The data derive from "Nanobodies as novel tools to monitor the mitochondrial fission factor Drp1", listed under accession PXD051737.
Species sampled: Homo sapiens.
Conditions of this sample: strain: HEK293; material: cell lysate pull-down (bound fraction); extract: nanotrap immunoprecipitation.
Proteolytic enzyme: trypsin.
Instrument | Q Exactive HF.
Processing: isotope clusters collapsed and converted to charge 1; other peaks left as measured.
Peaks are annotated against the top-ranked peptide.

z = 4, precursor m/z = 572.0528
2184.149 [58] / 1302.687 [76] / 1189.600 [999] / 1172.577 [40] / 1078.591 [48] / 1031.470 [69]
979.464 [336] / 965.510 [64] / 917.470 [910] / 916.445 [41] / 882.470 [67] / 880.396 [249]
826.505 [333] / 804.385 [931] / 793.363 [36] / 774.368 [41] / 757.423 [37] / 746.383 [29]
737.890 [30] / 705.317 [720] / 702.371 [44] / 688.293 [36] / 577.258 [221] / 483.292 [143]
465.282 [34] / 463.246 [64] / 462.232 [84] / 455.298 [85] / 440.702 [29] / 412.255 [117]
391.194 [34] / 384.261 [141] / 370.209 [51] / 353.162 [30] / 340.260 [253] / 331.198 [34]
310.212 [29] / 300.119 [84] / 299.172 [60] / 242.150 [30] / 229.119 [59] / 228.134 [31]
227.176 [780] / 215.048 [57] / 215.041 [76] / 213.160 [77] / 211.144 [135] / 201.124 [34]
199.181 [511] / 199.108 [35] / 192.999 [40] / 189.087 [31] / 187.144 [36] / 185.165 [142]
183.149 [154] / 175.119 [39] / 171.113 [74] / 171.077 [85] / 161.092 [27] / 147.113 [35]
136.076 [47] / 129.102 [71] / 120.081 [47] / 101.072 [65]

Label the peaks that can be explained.
y(1) +K	147.113
y(3) +C(+57.02)R	463.246
y(6) +NTD	793.363
y(7) +S	880.396
y(7)²⁺	440.702
y(8) +V	979.464
y(10) +PI	1189.600
y(11) +L	1302.687
y(12)²⁺ +T	702.371
y(13)²⁺ +A	737.890
y(19)	2184.149
b(2) +TP	199.108
b(8)	882.470
y(1)-H2O	129.102
y(10)-NH3	1172.577
b(9)-H2O	965.510
b(10)-H2O	1078.591
a(2)	171.113
internal PIV	310.212
internal LQQ	370.209
immonium Q	101.072

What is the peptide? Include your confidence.
TPDKLQQATLPIVSNTDC(+57.02)RK (0.99)

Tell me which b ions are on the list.
b2 and b8.

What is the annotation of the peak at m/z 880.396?
You are looking at y(7) at m/z 880.396, which corresponds to the last 7 residues (SNTDCRK), charge 1+.